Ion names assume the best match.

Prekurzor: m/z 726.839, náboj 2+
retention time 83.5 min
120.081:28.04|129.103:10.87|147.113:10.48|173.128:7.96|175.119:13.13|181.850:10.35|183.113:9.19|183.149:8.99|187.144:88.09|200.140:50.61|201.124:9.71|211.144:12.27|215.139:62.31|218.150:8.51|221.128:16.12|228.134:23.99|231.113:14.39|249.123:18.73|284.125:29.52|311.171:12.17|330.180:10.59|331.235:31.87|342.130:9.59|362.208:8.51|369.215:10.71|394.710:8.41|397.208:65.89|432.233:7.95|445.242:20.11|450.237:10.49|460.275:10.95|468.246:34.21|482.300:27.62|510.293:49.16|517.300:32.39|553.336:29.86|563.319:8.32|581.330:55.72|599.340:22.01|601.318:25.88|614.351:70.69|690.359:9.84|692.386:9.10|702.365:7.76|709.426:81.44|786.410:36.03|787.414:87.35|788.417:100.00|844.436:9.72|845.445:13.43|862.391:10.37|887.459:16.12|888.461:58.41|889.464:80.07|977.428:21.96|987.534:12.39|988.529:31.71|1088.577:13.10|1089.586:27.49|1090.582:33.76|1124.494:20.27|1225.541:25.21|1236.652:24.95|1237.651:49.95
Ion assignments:
y1 147.113
y5 601.318
y6 702.365
y7 862.391
y8 977.428
y9 1124.494
y10 1225.541
b2 228.134
y1-H2O 129.103
b3-H2O 311.171
a2 200.140
immonium F 120.081
Sequences that fit:
  NLTFDC[Carbamidomethyl]TPEDLK (90%)
Formula: C62H97N15O23S | Monoisotopic mass: 1451.6602 Da | Matched intensity: 14% | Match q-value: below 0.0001

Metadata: Protease used: trypsin. Frag. method: HCD.